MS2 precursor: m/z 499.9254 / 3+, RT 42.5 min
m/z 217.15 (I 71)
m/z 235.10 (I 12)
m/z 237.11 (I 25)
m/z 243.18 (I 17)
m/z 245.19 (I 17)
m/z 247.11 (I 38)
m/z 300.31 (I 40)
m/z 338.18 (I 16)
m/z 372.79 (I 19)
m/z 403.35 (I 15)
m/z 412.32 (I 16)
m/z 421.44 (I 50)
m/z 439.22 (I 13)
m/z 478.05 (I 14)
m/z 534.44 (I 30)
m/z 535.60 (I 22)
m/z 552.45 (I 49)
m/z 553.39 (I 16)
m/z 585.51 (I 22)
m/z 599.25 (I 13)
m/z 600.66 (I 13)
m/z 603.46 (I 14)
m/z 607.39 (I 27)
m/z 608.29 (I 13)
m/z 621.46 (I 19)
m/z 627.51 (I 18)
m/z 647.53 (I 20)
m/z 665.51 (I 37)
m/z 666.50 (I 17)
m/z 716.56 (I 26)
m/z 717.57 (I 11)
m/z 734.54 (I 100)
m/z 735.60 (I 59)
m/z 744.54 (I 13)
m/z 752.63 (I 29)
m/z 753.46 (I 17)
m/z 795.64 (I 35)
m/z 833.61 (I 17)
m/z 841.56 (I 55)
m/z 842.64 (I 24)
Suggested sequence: IMALDLPHGGHLSH
Estimated probability: 99%
Molecular formula: C66H104N20O18S | Mass error: -1.0 ppm | Intensity explained: 36% | Bond coverage: 7 of 13 | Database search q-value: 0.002 | Observed mass: 1496.754 Da | Specificity: one end was not made by the enzyme | Residues the ladder does not order: I1-M2, A3-D5, H11-L12, S13-H14
Fragment matches:
m/z 217.15 (I 71) <a2>
m/z 235.10 (I 12) <?>
m/z 237.11 (I 25) <?>
m/z 243.18 (I 17) <y2>
m/z 245.19 (I 17) <b2>
m/z 247.11 (I 38) <y4++>
m/z 300.31 (I 40) <?>
m/z 338.18 (I 16) <y3-H2O>
m/z 372.79 (I 19) <y7++>
m/z 403.35 (I 15) <?>
m/z 412.32 (I 16) <?>
m/z 421.44 (I 50) <y8++>
m/z 439.22 (I 13) <?>
m/z 478.05 (I 14) <y9++>
m/z 534.44 (I 30) <?>
m/z 535.60 (I 22) <?>
m/z 552.45 (I 49) <?>
m/z 553.39 (I 16) <?>
m/z 585.51 (I 22) <?>
m/z 599.25 (I 13) <?>
m/z 600.66 (I 13) <?>
m/z 603.46 (I 14) <?>
m/z 607.39 (I 27) <y6>
m/z 608.29 (I 13) <y6 isotope>
m/z 621.46 (I 19) <?>
m/z 627.51 (I 18) <y12++>
m/z 647.53 (I 20) <?>
m/z 665.51 (I 37) <?>
m/z 666.50 (I 17) <?>
m/z 716.56 (I 26) <?>
m/z 717.57 (I 11) <?>
m/z 734.54 (I 100) <?>
m/z 735.60 (I 59) <?>
m/z 744.54 (I 13) <y7>
m/z 752.63 (I 29) <?>
m/z 753.46 (I 17) <?>
m/z 795.64 (I 35) <?>
m/z 833.61 (I 17) <?>
m/z 841.56 (I 55) <y8>
m/z 842.64 (I 24) <y8 isotope>

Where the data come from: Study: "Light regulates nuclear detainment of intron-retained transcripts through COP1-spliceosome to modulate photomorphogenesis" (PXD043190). Sample origin: Arabidopsis thaliana. Conditions of this sample: genotype: DCS4 overexpression (Flag tag); treatment: immunoprecipitation bait DCS4 (Flag tag). Digest: trypsin. The instrument in this experiment was Orbitrap Fusion; ions were fragmented by HCD. MS2 resolution: low (0.5 m/z tolerance).